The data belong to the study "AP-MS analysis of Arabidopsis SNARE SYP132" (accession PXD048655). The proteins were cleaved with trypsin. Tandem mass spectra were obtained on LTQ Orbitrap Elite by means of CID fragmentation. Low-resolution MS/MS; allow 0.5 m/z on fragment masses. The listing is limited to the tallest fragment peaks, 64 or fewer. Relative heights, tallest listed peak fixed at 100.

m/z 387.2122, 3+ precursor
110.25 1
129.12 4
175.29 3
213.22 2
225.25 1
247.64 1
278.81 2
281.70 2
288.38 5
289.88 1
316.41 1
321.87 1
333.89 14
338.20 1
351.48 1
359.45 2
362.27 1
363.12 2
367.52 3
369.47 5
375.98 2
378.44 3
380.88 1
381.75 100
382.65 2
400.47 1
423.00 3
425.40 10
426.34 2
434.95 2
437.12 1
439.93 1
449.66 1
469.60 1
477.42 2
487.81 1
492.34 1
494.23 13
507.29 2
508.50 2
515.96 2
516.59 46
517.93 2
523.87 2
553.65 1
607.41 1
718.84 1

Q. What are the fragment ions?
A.
175.29: y1
288.38: y2
425.40: y3
213.22: y3++
333.89: y5++
434.95: y7++
516.59: y8++
494.23: b4
477.42: b4-NH3
359.45: b6-H2O++
426.34: y3 isotope

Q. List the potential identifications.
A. KYSDIQHIR
Estimated probability: 99%

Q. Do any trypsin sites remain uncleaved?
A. 1 left uncut: after K1.

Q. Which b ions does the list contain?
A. b4.

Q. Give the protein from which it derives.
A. Phosphoglucan phosphatase DSP4, chloroplastic (DSP4, Q9FEB5), residues 153 to 161 (not unique: other genes encoding it, 2).

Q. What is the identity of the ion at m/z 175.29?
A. Identity of m/z 175.29: y1 - the last residue (R), charge 1+.